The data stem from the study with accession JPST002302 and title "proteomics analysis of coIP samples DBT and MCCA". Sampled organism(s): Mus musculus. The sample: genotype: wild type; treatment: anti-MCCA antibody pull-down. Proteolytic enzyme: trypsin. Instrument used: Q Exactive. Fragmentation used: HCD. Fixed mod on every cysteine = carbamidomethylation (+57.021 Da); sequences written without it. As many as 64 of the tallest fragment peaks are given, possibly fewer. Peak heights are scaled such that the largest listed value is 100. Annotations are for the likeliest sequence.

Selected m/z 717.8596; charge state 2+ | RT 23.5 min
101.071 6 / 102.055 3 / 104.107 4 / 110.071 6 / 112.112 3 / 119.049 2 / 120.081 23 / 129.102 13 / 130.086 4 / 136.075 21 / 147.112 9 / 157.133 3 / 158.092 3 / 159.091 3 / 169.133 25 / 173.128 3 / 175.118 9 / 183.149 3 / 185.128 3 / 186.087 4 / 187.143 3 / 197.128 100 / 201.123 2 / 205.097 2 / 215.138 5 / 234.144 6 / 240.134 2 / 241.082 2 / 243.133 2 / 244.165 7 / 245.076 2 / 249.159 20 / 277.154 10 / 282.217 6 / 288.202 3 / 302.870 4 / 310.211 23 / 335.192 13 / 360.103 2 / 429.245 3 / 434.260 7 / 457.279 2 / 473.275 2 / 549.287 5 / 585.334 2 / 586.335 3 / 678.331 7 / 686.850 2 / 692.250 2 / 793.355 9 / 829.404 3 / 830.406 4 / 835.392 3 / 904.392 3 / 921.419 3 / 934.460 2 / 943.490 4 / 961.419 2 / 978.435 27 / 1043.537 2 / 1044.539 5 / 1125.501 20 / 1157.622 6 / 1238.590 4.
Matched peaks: y1 = 147.112 | y2 = 234.144 | y3 = 335.192 | y4 = 434.260 | y5 = 549.287 | y6 = 678.331 | y7 = 793.355 | y8 = 921.419 | y9 = 978.435 | y10 = 1125.501 | y11 = 1238.590 | b2 = 197.128 | b3 = 310.211 | b4 = 457.279 | y1-H2O = 129.102 | y1-NH3 = 130.086 | y8-NH3 = 904.392 | a1 = 112.112 | a2 = 169.133 | a3 = 282.217 | int GQ-CO = 158.092 | int VT-CO = 173.128 | int GQ = 186.087 | int VT = 201.123 | int FG = 205.097 | int DE = 245.076 | int DED = 360.103 | imm Q = 101.071 | imm E = 102.055 | imm F = 120.081
Rank 1: (+26)-IGIFGQDEDVTSK - 0.85 or none of these - 0.15
Explained intensity: 68%
Cleavages seen: 11 of 12
Neutral mass: 1433.705 Da